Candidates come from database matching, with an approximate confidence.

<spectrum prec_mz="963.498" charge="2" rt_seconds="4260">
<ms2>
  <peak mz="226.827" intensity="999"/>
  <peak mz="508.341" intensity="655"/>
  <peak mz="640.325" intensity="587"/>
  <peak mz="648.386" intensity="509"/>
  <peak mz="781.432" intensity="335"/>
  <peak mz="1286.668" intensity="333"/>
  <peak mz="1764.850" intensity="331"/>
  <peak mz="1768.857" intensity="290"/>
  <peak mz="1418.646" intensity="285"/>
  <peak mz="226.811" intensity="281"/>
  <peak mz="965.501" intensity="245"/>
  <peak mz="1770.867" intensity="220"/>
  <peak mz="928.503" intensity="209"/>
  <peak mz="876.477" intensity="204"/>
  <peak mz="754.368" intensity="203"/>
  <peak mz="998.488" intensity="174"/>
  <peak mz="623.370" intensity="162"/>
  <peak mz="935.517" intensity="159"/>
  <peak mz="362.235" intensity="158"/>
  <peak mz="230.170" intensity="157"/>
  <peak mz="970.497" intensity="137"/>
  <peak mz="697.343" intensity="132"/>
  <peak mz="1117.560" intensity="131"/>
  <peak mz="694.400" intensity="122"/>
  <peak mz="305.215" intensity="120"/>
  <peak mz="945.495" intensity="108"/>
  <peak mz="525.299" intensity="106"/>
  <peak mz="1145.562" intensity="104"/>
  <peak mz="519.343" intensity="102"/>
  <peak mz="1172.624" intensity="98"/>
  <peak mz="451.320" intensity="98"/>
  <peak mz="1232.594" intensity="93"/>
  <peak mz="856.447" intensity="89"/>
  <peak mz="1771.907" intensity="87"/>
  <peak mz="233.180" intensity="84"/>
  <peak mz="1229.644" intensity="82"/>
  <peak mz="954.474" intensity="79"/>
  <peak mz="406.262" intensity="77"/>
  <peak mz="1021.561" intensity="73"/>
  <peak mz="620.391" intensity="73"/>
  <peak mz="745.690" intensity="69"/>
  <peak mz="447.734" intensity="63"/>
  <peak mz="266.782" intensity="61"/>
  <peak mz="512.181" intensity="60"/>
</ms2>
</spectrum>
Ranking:
  (tmtpro)-GYDGGPFFSADGK(tmtpro): almost certain, 99%
PTMs: a TMTpro tag on the N-terminus and a TMTpro tag on K13 | Calculated monoisotopic mass: 1924.9816 Da | Explained intensity: 49% | Bonds covered: 11 of 12 | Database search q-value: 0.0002 | Protein: Component of the Tol biopolymer transport system (Bd2053, Q6MLF8) | Residues: 244-256 | Organism: Bdellovibrio bacteriovorus | Observed mass: 1924.981 Da | Residues the ladder does not order: P6-F7
Annotation: 305.215 tag ion, 362.235 b1, 451.320 y1, 508.341 y2, 525.299 b2, 623.370 y3, 640.325 b3, 694.400 y4, 697.343 b4, 754.368 b5, 781.432 y5, 928.503 y6, 970.497 a7, 998.488 b7, 1117.560 a8, 1145.562 b8, 1172.624 y8, 1229.644 y9, 1232.594 b9, 1286.668 y10, 1418.646 b11

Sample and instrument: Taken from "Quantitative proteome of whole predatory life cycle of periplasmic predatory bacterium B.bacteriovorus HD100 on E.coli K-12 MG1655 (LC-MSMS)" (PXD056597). Source species: Bdellovibrio bacteriovorus HD100. Experimental condition: strain: HD100 and K-12 MG1655; material: cell pellet; genotype: wild type; medium: Ca/HEPES buffer. Protease for the digest: trypsin. Spectrometer: Orbitrap Fusion Lumos.